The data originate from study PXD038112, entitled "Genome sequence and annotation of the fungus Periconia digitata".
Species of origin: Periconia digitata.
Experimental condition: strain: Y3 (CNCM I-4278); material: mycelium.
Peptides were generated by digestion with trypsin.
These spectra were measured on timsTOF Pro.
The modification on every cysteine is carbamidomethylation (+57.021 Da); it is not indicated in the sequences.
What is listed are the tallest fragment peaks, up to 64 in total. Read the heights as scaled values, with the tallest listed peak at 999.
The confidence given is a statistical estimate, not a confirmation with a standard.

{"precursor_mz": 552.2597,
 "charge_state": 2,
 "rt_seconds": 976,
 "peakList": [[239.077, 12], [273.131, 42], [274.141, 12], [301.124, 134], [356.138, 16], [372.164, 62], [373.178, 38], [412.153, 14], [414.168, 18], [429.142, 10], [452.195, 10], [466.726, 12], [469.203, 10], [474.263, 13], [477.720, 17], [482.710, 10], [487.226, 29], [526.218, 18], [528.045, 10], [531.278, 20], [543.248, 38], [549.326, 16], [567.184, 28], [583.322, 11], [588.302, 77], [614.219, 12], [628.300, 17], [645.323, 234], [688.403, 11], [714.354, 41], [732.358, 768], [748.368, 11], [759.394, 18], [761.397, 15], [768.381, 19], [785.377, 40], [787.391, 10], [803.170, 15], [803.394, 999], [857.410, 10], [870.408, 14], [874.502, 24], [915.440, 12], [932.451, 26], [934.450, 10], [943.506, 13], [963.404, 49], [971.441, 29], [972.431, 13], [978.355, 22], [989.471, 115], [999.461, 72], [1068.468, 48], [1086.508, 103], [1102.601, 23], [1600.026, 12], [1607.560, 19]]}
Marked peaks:
y(4)	474.263
y(5)	531.278
y(6)	588.302
y(7)	645.323
y(8)	732.358
y(9)	803.394
y(10)	989.471
b(2)	301.124
b(3)	372.164
y(7)-NH3	628.300
y(8)-H2O	714.354
y(9)-H2O	785.377
a(2)	273.131
precursor-H2O(2+)	543.248
Ranking:
1. NWASGGGLADR, confident, 99%
Precursor mass error: -9.7 ppm; Cleavages seen: 7 of 10; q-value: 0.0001; Peptide ends: one end was not made by the enzyme